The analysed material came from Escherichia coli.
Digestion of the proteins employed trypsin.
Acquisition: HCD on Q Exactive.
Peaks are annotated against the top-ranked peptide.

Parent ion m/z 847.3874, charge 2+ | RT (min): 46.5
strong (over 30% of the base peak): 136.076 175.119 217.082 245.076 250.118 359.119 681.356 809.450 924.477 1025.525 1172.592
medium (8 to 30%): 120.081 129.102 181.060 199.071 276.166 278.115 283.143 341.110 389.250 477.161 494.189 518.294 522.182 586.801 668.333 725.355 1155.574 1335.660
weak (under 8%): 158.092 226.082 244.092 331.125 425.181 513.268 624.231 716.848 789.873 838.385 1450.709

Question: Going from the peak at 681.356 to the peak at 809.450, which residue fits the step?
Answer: The distance between the peaks is 128.094, which fits the residue mass of lysine (K), 128.095.

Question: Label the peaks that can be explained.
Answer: {"y1": 175.119, "y2": 276.166, "y3": 389.250, "y4": 518.294, "y5": 681.356, "y6": 809.450, "y7": 924.477, "y8": 1025.525, "y8++": 513.268, "y9": 1172.592, "y9++": 586.801, "y10": 1335.660, "y10++": 668.333, "y11++": 725.355, "y12++": 789.873, "b2": 245.076, "b3": 359.119, "b4": 522.182, "y1-NH3": 158.092, "y9-NH3": 1155.574, "b3-H2O": 341.110, "a2": 217.082, "a3": 331.125, "a4": 494.189, "precursor-H2O++": 838.385, "EN-H2O internal": 226.082, "EN internal": 244.092, "NY-CO internal": 250.118, "NY internal": 278.115, "NYF internal": 425.181, "imm(F)": 120.081, "imm(Y)": 136.076}

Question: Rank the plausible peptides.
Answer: DENYFTDKYELTR, 0.99

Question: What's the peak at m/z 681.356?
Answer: That peak, m/z 681.356, is y5: the last 5 residues (YELTR), charge 1+.

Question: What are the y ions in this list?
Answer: y1, y2, y3, y4, y5, y6, y7, y8, y9, y10, y11 and y12.

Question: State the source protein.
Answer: Tellurite methyltransferase (tehB, P25397), residues 5 to 17.

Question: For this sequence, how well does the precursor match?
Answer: m/z (calc) = 847.3888; error = -1.7 ppm.